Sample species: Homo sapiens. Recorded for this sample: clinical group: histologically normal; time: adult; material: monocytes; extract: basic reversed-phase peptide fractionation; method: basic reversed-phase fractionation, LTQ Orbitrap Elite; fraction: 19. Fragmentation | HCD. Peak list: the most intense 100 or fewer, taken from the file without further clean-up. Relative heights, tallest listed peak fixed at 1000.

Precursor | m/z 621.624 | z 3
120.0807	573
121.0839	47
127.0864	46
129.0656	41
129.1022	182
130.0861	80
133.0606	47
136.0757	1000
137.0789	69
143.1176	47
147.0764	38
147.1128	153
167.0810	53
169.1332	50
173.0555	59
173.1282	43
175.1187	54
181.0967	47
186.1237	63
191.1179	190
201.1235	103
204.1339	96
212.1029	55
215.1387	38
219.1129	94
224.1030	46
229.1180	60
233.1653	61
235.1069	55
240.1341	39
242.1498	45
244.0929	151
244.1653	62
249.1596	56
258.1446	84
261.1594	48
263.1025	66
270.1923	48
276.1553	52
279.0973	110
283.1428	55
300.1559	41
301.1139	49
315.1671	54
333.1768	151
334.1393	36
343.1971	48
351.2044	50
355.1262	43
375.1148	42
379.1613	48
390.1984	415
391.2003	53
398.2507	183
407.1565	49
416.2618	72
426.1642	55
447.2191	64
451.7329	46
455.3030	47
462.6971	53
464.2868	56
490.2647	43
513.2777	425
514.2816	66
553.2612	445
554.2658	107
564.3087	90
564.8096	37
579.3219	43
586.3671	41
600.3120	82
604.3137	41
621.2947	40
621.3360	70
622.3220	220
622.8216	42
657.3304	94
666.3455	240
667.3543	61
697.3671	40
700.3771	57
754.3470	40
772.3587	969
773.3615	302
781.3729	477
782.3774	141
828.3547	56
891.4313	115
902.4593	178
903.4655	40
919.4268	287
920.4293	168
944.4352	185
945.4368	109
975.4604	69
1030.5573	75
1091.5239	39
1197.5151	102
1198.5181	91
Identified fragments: 147.1128 y1 +K, 276.1553 y2 +E, 333.1768 y3 +G, 390.1984 y4 +G, 553.2612 y5 +Y, 666.3455 y6 +L, 781.3729 y7 +D, 944.4352 y8 +Y, 270.1923 b2 +RI, 398.2507 b3 +Q, 513.2777 b4 +N(deam), 600.3120 b5 +S, 657.3304 b6 +G, 772.3587 b7 +D, 919.4268 b8 +F, 1197.5151 b10 +YD, 129.1022 y1-H2O, 130.0861 y1-NH3, 258.1446 y2-H2O, 315.1671 y3-H2O, 127.0864 b2-NH3^2+, 191.1179 b3-NH3^2+, 754.3470 b7-H2O, 891.4313 a8, 173.0555 internal-GD, 201.1235 internal-DL-CO, 229.1180 internal-DL, 235.1069 internal-DF-CO, 242.1498 internal-IQ, 244.0929 internal-QN(deam), 263.1025 internal-DF, 279.0973 internal-YD, 375.1148 internal-N(deam)SGD, 391.2003 internal-LYGG, 407.1565 internal-SGDF, 426.1642 internal-DFY, 120.0807 Imm-F, 136.0757 Imm-Y, 121.0839 Imm-F M+1, 137.0789 Imm-Y M+1, 514.2816 b4 M+1, 554.2658 y5 M+1, 667.3543 y6 M+1, 773.3615 b7 M+1, 782.3774 y7 M+1, 920.4293 b8 M+1, 945.4368 y8 M+1, 1198.5181 b10 M+1
Call: RIQN(deam)SGDFYDLYGGEK
Chance of being right: 98%
Monoisotopic mass: 1861.8483 Da
Matched intensity: 74%
Backbone bonds with an ion: 14 of 15
From protein: Tyrosine-protein phosphatase non-receptor type 6 (PTPN6, P29350)
Protein's organism: Homo sapiens
Precursor neutral mass: 1861.850 Da